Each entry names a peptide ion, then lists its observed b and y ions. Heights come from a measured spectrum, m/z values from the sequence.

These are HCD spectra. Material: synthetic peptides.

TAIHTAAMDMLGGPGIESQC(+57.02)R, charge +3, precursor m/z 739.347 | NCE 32
[175.119, 260] [y1]
[335.150, 72] [y2]
[423.235, 86] [b4]
[463.208, 89] [y3]
[473.724, 709] [y8++]
[502.235, 84] [y9++]
[550.240, 439] [y4]
[666.357, 222] [b7]
[679.283, 903] [y5]
[792.367, 367] [y6]
[797.397, 98] [b8]
[849.388, 499] [y7]
[912.424, 753] [b9]
[946.441, 741] [y8]
[1003.463, 128] [y9]
[1043.465, 486] [b10]
[1060.484, 1000] [y10]
[1270.592, 131] [b13]

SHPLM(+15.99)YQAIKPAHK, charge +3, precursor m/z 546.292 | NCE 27
[147.113, 58] [y1]
[225.098, 753] [b2]
[284.172, 19] [y2]
[290.682, 7] [y5++]
[322.151, 9] [b3]
[373.171, 6] [b6++]
[382.742, 10] [y7++]
[435.235, 13] [b4]
[437.200, 16] [b7++]
[452.262, 96] [y4]
[472.718, 16] [b8++]
[580.357, 48] [y5]
[582.270, 34] [b5]
[593.308, 9] [b10++]
[601.821, 56] [y10++]
[658.363, 33] [y11++]
[677.353, 6] [b12++]
[693.441, 29] [y6]
[706.890, 1000] [y12++]
[745.334, 32] [b6]
[745.882, 50] [b13++]
[764.478, 51] [y7]
[873.392, 12] [b7]
[892.536, 10] [y8]
[944.429, 12] [b8]
[1055.600, 23] [y9]
[1057.514, 14] [b9]
[1202.635, 9] [y10]

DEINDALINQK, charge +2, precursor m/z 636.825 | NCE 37
[147.113, 71] [y1]
[245.077, 1000] [b2]
[275.171, 140] [y2]
[358.161, 54] [b3]
[389.214, 640] [y3]
[472.204, 13] [b4]
[502.298, 322] [y4]
[587.231, 17] [b5]
[615.382, 163] [y5]
[658.268, 17] [b6]
[686.420, 142] [y6]
[771.352, 5] [b7]
[801.446, 114] [y7]
[915.489, 184] [y8]
[1028.573, 31] [y9]